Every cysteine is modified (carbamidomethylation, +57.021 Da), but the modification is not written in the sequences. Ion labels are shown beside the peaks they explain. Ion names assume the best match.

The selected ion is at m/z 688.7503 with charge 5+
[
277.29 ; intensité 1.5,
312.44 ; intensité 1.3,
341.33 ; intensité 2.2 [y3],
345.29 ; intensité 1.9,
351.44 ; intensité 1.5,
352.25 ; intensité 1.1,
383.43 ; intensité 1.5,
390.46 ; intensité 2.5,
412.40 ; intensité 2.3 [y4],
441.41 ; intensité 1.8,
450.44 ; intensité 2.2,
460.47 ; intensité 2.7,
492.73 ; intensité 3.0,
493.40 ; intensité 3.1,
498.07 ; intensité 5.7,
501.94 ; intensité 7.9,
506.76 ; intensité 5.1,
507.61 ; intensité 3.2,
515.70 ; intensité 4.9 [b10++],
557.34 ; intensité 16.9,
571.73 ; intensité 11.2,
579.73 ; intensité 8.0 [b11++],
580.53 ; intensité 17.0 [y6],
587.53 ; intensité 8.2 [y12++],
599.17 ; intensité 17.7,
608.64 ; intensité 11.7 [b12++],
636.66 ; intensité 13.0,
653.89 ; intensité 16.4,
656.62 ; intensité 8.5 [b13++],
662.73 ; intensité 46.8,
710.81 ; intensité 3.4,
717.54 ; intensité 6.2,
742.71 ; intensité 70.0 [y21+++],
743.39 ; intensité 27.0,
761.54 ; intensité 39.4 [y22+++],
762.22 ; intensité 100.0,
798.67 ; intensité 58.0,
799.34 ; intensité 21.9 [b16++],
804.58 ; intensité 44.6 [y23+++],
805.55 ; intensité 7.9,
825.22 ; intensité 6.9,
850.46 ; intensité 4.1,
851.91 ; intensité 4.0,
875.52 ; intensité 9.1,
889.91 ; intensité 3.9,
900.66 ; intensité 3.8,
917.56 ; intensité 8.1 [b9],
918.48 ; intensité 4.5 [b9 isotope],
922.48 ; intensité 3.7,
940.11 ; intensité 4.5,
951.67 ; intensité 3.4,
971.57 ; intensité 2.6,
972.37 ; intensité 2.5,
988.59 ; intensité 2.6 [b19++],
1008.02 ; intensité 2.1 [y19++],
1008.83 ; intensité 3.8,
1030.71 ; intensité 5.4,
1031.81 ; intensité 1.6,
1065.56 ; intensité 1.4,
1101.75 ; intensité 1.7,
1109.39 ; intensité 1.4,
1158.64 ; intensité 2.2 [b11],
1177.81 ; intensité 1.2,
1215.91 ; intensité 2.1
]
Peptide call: GSIDREDGSLQGPIGN[+0.9840]QHIYQPVGKPDPAAPPK (long shot); GSIDREDGSLQGPIGNQ[+0.9840]HIYQPVGKPDPAAPPK (long shot); GSIDREDGSLQGPIGNQHIYQ[+0.9840]PVGKPDPAAPPK (long shot)
Protein: Focal adhesion kinase 1 (PTK2, Q05397)
Protein's organism: Homo sapiens

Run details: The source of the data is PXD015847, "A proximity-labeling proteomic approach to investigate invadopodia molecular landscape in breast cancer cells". organism=Homo sapiens. The sample: strain: MDA-MB-231; material: cells; extract: avidin pulldown of biotinylated proteins. Digestion enzyme: trypsin. These spectra were measured on LTQ Orbitrap Velos. Fragment m/z values are accurate only to about 0.5.